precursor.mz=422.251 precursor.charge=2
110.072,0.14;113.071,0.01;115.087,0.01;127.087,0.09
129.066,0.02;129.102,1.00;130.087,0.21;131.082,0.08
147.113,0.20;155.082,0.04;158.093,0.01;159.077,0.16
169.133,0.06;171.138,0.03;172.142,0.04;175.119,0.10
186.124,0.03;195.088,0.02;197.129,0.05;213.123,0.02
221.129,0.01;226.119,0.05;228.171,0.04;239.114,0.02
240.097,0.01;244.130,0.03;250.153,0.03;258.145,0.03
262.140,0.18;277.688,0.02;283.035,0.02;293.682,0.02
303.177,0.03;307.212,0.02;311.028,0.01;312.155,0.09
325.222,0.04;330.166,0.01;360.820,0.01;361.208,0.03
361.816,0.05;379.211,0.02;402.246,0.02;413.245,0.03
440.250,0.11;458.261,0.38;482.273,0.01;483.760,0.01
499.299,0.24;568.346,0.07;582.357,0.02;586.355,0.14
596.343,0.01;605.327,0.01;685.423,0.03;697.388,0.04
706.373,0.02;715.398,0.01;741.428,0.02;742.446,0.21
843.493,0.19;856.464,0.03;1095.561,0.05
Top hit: TGVKPVDK
Match probability: 0.99
PTMs: none; Elemental formula: C37H66N10O12; Monoisotopic mass: 842.4862 Da; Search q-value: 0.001; Stretches of unproven order: none
Fragment annotation:
y1-H2O	129.10
y1-NH3	130.09
a2	131.08
y1	147.11
b2	159.08
PV-CO internal	169.13
PV internal	197.13
VK internal	228.17
y2-H2O	244.13
b3	258.15
y2	262.14
y5 2+	293.68
PVD internal	312.16
VKP internal	325.22
y3	361.21
precursor-H2O 2+	413.25
y4-H2O	440.25
y4	458.26
y5-H2O	568.35
b6	582.36
y5	586.36
y6	685.42
b7	697.39
y7	742.45
precursor	843.49

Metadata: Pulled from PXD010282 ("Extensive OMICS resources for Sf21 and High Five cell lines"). The study covers Spodoptera frugiperda and Trichoplusia ni. The sample: strain: Sf21; material: cells; extract: tryptic peptides, high pH reversed-phase prefractionated; method: MaxQuant Andromeda peak list, HCD FTMS. Enzymatic digestion was performed using trypsin. Fragment m/z values are singly charged equivalents where a charge could be assigned, and as recorded otherwise.